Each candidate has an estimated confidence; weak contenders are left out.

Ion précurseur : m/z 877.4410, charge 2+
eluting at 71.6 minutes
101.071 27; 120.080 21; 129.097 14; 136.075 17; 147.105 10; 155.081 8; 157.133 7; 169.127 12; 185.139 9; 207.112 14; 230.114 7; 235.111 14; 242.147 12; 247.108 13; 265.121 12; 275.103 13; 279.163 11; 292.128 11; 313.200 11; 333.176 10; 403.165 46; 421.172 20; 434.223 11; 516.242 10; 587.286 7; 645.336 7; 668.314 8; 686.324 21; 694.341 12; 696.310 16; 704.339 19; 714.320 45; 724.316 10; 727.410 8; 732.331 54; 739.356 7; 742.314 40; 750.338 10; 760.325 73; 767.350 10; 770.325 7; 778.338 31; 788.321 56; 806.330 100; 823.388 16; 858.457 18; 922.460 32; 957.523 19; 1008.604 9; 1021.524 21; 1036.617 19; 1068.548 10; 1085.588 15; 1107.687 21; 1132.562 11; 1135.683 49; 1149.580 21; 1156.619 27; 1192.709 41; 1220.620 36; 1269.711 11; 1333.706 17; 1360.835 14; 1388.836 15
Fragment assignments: 333.176: y(3)+ +GEK | 434.223: y(4)+ +T | 694.341: y(6)+ +M(+15.99)L | 823.388: y(7)+ +E | 922.460: y(8)+ +V | 1021.524: y(9)+ +V | 1149.580: y(10)+ +Q | 1220.620: y(11)+ +A | 1333.706: y(12)+ +L | 421.172: b(3)+ +EYQ | 858.457: y(8)-CH4SO+ | 957.523: y(9)-CH4SO+ | 1085.588: y(10)-CH4SO+ | 1132.562: y(10)-NH3+ | 1156.619: y(11)-CH4SO+ | 1269.711: y(12)-CH4SO+ | 275.103: b(2)-H2O+ | 403.165: b(3)-H2O+ | 516.242: b(4)-H2O+ | 587.286: b(5)-H2O+ | 265.121: a(2)+ | 101.071: immonium Q | 136.075: immonium Y
Potential peptides:
1) EYQLAQVVEM(+15.99)LTGEK: high
PTMs: oxidation on M10
Chemical formula: C76H124N18O27S
Calculated mass: 1752.8604 Da
Matched intensity: 33%
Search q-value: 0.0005
Measured neutral mass: 1752.867 Da

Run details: Digestion of the proteins employed trypsin.